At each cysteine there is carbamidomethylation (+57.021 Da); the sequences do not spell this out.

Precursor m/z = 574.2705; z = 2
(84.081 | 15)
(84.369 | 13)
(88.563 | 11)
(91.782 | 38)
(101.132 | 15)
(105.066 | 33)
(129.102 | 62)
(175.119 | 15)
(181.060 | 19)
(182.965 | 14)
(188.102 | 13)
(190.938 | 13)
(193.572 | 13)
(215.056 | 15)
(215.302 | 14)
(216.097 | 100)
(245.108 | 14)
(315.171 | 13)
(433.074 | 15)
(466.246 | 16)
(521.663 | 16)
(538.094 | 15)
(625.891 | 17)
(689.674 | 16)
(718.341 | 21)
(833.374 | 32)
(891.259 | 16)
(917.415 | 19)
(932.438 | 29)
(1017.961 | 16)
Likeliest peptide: SQVDTQDQAR (confidence 0.90)
Modified residues: none
Elemental formula: C44H74N16O20
Theoretical neutral mass: 1146.5265 Da
Error: -0.1 ppm
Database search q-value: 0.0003
Protein: Probable arginine--tRNA ligase, mitochondrial (Rars2, Q3U186)
Residues: 57-66
Measured neutral mass: 1146.526 Da
Peaks accounted for: 175.119 is y1, 718.341 is y6, 833.374 is y7, 932.438 is y8, 216.097 is b2, 315.171 is b3, 188.102 is a2

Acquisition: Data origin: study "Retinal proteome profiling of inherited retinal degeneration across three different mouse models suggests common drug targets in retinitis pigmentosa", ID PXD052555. The origin of the sample is Mus musculus. Frozen retinas ground in liquid nitrogen, lysed in SDC buffer, reduced with TCEP, alkylated with chloroacetamide, digested with Lys-C and trypsin, desalted on C18; label-free DDA LC-MS/MS on Q Exactive, MaxQuant/MaxLFQ quantification. Sample details: material: retina; genotype: Pde6b rd10 homozygous; health: retinitis pigmentosa model; time: postnatal day 38; setting: dark rearing to postnatal day 28, then cyclic light rearing for 9 days; sex: female. For digestion, trypsin was used. Mass spectrometer: Q Exactive. Fragmentation method: HCD.